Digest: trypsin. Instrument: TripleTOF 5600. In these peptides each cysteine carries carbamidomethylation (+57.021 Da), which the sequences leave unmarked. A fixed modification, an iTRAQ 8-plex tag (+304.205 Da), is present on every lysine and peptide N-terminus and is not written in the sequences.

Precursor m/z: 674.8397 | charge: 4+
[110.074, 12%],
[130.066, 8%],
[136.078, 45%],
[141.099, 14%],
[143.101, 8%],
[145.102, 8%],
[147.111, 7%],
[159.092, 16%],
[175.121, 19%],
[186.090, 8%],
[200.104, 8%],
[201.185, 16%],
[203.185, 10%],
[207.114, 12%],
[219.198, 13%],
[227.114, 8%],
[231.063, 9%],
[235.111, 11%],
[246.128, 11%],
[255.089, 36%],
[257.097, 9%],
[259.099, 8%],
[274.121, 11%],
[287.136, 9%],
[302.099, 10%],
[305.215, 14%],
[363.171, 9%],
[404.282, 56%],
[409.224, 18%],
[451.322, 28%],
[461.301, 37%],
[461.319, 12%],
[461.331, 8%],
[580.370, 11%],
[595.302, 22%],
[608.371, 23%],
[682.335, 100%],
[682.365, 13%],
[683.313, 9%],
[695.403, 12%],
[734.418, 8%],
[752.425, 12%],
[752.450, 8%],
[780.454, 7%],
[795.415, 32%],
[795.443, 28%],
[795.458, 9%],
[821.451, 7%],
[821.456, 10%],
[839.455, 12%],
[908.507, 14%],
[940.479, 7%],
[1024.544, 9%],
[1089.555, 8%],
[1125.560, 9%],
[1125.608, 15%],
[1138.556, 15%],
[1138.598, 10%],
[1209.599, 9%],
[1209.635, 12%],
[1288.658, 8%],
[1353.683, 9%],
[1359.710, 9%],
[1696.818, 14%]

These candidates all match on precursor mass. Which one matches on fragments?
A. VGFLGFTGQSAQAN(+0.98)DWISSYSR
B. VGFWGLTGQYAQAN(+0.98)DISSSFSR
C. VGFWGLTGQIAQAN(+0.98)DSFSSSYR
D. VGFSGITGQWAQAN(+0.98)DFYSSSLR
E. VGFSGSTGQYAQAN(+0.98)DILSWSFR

Choice E (VGFSGSTGQYAQAN(+0.98)DILSWSFR).

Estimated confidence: 0.95
Assignments: 136.08 [immonium Y]; 159.09 [immonium W]; 175.12 [y1]; 200.10 [internal-AQ]; 207.11 [internal-FS-CO]; 231.06 [internal-N(+0.98)D]; 235.11 [internal-FS]; 274.12 [internal-SW]; 287.14 [internal-TGQ]; 302.10 [internal-AN(+0.98)D]; 305.22 [tag ion]; 363.17 [internal-QYA]; 404.28 [b1]; 409.22 [y3]; 461.30 [b2]; 580.37 [a3]; 595.30 [y4]; 608.37 [b3]; 682.34 [y5]; 695.40 [b4]; 734.42 [b5-H2O]; 752.43 [b5]; 795.42 [y6]; 821.45 [b6-H2O]; 839.46 [b6]; 908.51 [y7]; 1138.56 [y9]; 1209.60 [y10]; 1288.66 [b10]; 1359.71 [b11]